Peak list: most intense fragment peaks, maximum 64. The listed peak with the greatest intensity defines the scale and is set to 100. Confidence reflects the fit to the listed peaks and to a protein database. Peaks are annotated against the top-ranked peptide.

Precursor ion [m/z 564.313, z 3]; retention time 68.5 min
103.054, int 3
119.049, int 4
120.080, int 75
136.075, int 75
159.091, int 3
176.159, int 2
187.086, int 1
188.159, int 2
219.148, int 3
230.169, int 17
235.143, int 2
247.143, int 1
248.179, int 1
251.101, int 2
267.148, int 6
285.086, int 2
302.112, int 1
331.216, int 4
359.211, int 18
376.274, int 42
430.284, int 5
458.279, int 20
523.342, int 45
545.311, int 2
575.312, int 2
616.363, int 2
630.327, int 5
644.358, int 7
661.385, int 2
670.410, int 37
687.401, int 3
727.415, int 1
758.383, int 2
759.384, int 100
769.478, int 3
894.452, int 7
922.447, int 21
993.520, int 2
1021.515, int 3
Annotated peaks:
120.080 → immonium F
136.075 → immonium Y
159.091 → immonium W
219.148 → internal-VF-CO
230.169 → cleaved tag
247.143 → internal-VF
302.112 → internal-WD
331.216 → a1
359.211 → b1
376.274 → y1
430.284 → a2
458.279 → b2
523.342 → y2
616.363 → a3
644.358 → b3
670.410 → y3
759.384 → b4
769.478 → y4
894.452 → a5
922.447 → b5
993.520 → a6
1021.515 → b6
Call: (+229.16)-EVWDYVFFK(+229.16) (99%)
Elemental formula: C79[13C]8H121N13[15N]2O19; Explained intensity: 92%; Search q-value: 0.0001; Source protein: Leucine--tRNA ligase, cytoplasmic (LARS1, Q9P2J5); Position in protein: 633-641; Organism: Homo sapiens; Observed mass: 1689.917 Da

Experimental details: The sample derives from Homo sapiens. The sample: strain: A549; material: cells; time: 3 days after transfection; medium: DMEM with 10% fetal calf serum; mixed conditions: siControl and siKMT9alpha knock-down, 4 replicates each. Proteolysis was carried out with trypsin. Instrument = Q Exactive; fragmentation = HCD.